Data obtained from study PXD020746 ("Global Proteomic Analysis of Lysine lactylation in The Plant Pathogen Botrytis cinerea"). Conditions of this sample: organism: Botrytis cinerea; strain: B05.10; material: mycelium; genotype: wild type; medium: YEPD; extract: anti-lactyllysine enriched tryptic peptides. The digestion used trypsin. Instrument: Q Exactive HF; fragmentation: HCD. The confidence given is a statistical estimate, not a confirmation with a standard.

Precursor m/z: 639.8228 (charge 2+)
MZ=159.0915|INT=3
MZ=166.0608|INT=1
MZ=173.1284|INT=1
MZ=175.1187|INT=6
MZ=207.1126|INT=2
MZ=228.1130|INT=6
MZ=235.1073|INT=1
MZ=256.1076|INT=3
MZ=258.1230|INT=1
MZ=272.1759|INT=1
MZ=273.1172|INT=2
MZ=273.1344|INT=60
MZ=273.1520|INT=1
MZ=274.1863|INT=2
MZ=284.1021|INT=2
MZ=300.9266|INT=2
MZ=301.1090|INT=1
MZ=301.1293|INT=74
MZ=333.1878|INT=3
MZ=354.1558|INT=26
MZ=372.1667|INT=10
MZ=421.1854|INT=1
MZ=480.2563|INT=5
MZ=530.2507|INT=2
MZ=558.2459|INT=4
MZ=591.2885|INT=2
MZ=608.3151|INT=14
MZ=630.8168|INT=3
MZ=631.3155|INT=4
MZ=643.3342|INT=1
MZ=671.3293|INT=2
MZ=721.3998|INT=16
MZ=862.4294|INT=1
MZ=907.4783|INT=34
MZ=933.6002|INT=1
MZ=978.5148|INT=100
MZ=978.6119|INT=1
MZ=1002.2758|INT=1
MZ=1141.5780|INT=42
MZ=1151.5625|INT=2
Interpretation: HYAWIQFASR (0.99)
Calculated mass: 1277.6305 Da | Bonds covered: 8 of 9 | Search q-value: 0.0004 | Neutral mass: 1277.631 Da | Order taken from the database: A8-S9
Fragment matches:
159.0915,Imm-W
175.1187,y1
207.1126,int YA-CO
235.1073,int YA
258.1230,int AW
273.1344,a2
301.1293,b2
333.1878,y3
354.1558,b3-H2O
372.1667,b3
421.1854,int YAW
480.2563,y4
530.2507,a4
558.2459,b4
591.2885,y5-NH3
608.3151,y5
630.8168,parent-H2O^2
631.3155,parent-H2O^2+i
643.3342,a5
671.3293,b5
721.3998,y6
907.4783,y7
978.5148,y8
1141.5780,y9